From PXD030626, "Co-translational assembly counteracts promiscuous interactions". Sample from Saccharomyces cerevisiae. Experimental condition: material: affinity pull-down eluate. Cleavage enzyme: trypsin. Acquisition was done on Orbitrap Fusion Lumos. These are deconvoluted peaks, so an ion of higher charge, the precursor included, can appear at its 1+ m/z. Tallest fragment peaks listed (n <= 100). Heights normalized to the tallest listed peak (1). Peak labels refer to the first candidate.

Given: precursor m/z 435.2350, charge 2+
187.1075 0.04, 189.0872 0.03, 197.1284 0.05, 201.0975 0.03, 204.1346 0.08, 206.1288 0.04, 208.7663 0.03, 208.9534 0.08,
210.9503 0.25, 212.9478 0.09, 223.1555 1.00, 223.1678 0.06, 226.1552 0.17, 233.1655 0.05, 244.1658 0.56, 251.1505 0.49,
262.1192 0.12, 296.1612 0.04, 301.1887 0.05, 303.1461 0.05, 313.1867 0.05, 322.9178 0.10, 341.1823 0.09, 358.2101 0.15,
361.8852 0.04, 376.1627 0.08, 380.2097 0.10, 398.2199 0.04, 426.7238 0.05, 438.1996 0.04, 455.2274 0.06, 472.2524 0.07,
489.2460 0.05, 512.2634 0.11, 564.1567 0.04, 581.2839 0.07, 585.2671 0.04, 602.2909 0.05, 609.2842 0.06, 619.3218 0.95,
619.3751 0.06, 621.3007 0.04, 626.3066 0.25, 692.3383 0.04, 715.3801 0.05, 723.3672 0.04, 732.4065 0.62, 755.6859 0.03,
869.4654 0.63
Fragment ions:
mz,ion
244.1658,y2
358.2101,y3
472.2524,y4
619.3218,y5
732.4065,y6
251.1505,b2
398.2199,b3
512.2634,b4
626.3066,b5
226.1552,y2-H2O
341.1823,y3-NH3
455.2274,y4-NH3
602.2909,y5-NH3
715.3801,y6-NH3
380.2097,b3-H2O
609.2842,b5-NH3
223.1555,a2
426.7238,prec-NH3++
869.4654,prec
262.1192,internal FN
376.1627,internal FNN
489.2460,internal IFNN
Ranked matches:
  HIFNNPK (very high)
PTMs: none
Monoisotopic mass: 868.4555 Da
Cleavages seen: 5 of 6
From protein: Small ribosomal subunit protein uS17A (RPS11A, P0CX47)
Order taken from the database: P6-K7